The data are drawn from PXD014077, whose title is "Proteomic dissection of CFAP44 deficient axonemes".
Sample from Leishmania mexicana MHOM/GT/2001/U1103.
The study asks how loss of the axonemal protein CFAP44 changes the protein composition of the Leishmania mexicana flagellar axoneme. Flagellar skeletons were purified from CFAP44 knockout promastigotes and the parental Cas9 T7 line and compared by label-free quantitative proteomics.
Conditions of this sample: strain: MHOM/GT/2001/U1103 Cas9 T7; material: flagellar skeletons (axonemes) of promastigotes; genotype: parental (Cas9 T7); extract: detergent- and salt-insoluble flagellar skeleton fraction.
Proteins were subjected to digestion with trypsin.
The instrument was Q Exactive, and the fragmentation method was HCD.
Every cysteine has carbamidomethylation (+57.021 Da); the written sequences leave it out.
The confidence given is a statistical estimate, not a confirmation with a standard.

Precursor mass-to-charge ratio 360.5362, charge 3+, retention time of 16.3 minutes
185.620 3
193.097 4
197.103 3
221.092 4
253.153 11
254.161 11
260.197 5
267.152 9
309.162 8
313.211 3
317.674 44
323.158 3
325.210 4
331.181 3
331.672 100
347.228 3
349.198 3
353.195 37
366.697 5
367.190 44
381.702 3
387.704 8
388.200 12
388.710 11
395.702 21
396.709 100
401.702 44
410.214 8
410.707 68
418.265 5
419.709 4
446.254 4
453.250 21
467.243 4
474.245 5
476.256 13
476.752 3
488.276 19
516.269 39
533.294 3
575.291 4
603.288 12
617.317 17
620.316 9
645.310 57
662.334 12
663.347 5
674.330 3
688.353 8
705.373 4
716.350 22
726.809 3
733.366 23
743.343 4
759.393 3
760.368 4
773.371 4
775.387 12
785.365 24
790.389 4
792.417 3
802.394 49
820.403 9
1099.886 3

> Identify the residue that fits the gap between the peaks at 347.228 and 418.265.
Observed 71.037, residue mass 71.037, matched to alanine (A).

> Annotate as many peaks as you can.
185.62: b3++, 193.10: internal-GY-CO, 221.09: internal-GY, 260.20: y2+, 267.15: b4++, 313.21: b2+, 323.16: b5-NH3++, 331.67: b5++, 347.23: y3+, 367.19: b6++, 401.70: b7-H2O++, 410.71: b7++, 418.27: y4+, 453.25: y8-H2O++, 467.24: b8++, 516.27: b4-NH3+, 533.29: b4+, 645.31: b5-NH3+, 662.33: b5+, 716.35: b6-NH3+, 733.37: b6+, 802.39: b7-H2O+, 820.40: b7+

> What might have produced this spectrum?
RRGYEASLK
Confidence in the match: confident, 99%
Other possibilities: nothing close

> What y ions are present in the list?
y2, y3 and y4.

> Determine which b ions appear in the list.
b2, b3, b4, b5, b6, b7 and b8.

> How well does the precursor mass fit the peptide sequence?
Calc. m/z 360.5367, error -1.5 ppm.